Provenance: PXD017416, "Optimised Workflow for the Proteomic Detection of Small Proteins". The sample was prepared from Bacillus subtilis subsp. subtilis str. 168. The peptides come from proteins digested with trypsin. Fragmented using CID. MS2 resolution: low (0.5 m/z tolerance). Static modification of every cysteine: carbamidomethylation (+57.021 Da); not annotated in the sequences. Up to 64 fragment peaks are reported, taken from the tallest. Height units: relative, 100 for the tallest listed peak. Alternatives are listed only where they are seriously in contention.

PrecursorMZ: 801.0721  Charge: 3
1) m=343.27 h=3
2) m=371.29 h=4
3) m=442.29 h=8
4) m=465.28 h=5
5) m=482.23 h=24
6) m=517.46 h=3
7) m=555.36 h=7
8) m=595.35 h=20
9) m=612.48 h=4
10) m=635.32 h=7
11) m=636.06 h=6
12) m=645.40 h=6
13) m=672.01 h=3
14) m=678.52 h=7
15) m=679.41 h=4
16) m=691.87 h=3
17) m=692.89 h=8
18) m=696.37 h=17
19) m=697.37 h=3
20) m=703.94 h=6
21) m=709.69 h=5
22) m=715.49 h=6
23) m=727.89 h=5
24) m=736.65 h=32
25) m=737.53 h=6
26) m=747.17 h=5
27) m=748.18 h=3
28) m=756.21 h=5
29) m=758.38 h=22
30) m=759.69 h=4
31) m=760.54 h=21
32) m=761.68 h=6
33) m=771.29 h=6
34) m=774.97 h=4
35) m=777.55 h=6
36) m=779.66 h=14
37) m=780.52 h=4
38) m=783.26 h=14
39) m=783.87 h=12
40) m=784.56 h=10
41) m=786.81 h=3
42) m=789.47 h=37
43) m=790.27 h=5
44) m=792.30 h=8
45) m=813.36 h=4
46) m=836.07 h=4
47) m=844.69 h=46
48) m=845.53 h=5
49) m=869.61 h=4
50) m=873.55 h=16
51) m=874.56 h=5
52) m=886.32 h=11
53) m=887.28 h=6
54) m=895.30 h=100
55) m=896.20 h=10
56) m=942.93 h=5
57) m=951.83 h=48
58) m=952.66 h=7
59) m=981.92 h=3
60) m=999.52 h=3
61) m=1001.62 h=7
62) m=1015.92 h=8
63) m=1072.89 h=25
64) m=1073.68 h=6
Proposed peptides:
* EQNQLTSESNRLQIDQIQEK, 0.99
Modifications: none
Molecular formula: C98H165N31O39
Calculated monoisotopic mass: 2400.1881 Da
Precursor mass error: +2.7 ppm
Matched intensity: 58%
Bond coverage: 11 of 19
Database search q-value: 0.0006
Protein: Putative efflux system component YknX (yknX, O31710)
Location: 104-123
Organism: Bacillus subtilis
Measured neutral mass: 2400.194 Da
Identified fragments: b4-H2O+ (482.23), y4+ (517.46), b5-H2O+ (595.35), y5+ (645.40), b6-H2O+ (696.37), y12++ (736.65), y19+++ (758.38), y6+ (760.54), y6+ M+1 (761.68), b7-NH3+ (784.56), y13-H2O++ or y13-NH3++ (792.30), y14++ (844.69), y7+ (873.55), y7+ M+1 (874.56), y15++ (895.30), y16++ (951.83), y8+ (1001.62), y18++ (1072.89)